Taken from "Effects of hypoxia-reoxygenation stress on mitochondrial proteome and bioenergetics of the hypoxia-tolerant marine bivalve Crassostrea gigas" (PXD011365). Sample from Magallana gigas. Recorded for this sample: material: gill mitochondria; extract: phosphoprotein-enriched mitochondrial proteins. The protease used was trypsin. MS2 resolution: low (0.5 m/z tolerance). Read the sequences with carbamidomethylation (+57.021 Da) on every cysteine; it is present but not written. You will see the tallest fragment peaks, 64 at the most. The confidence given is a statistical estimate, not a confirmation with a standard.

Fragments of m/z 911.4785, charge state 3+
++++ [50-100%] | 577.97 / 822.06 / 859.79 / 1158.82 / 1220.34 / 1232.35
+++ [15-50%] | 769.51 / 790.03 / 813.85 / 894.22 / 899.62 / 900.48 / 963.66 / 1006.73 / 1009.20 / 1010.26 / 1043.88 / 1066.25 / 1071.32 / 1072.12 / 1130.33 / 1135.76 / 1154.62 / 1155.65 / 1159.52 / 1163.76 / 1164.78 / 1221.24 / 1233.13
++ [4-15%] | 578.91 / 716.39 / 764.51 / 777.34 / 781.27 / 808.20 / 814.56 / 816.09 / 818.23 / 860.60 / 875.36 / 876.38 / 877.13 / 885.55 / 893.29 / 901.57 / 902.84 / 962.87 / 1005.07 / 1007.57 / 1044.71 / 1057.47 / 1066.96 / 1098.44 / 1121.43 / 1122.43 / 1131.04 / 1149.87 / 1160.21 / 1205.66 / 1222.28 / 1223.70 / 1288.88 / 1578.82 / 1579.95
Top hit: GVIFGQNPATLHITEPPEQNLESLK
Conf.: 0.90
Alternatives: none in contention
PTMs: none; Chemical formula: C122H194N32O39; Calculated mass: 2731.4181 Da; Explained intensity: 47%; Backbone bonds with an ion: 9 of 24; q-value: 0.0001; Precursor neutral mass: 2731.414 Da
Fragment annotation: 577.97 y10++; 716.39 b7+; 790.03 b15++; 818.23 y14++; 822.06 y22+++; 859.79 y23+++; 1006.73 b19-H2O++; 1009.20 y18++; 1057.47 y9+; 1066.25 y19++; 1098.44 b11+; 1130.33 y20++; 1149.87 y21-H2O++; 1154.62 y10+; 1155.65 y10+ 13C; 1158.82 y21++; 1232.35 y22++; 1288.88 y23++; 1578.82 b15+; 1579.95 b15+ 13C